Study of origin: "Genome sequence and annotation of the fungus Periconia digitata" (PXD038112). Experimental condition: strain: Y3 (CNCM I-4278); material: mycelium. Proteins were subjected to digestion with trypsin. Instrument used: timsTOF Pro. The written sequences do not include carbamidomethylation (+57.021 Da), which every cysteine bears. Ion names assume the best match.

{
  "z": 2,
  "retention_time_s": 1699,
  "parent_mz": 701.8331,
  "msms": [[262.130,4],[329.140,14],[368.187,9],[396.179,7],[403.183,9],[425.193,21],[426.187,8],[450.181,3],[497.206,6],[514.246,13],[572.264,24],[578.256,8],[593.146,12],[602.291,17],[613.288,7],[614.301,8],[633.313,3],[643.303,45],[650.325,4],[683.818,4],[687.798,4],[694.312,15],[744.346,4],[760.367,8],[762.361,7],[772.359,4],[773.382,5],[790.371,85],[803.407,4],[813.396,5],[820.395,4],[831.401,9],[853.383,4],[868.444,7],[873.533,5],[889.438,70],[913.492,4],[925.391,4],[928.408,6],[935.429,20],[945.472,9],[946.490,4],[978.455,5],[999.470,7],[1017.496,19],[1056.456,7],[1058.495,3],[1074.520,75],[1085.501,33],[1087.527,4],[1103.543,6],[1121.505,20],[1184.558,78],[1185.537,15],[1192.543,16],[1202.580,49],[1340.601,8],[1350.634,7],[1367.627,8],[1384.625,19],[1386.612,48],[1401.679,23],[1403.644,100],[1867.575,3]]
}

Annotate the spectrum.
y6 790.371; y10-H2O 1184.558; y9 1074.520; y7 889.438; y10 1202.580; y5 643.303; y4 572.264; y3 425.193; y8 1017.496; y10-NH3 1185.537; b3 329.140; b8 831.401; b7 760.367; y8-H2O 999.470; b6 613.288; b5-NH3 497.206; b8-H2O 813.396; b9 978.455; y6-H2O 772.359

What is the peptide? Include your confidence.
AEQGQVFAFYDK
Match probability: 99%

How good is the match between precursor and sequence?
We calculate m/z 701.8355, so the error is -3.4 ppm.

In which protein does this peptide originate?
UDP-N-acetylglucosamine diphosphorylase (PDIGIT_LOCUS12813, A0A9W4XT37), residues 44 to 55.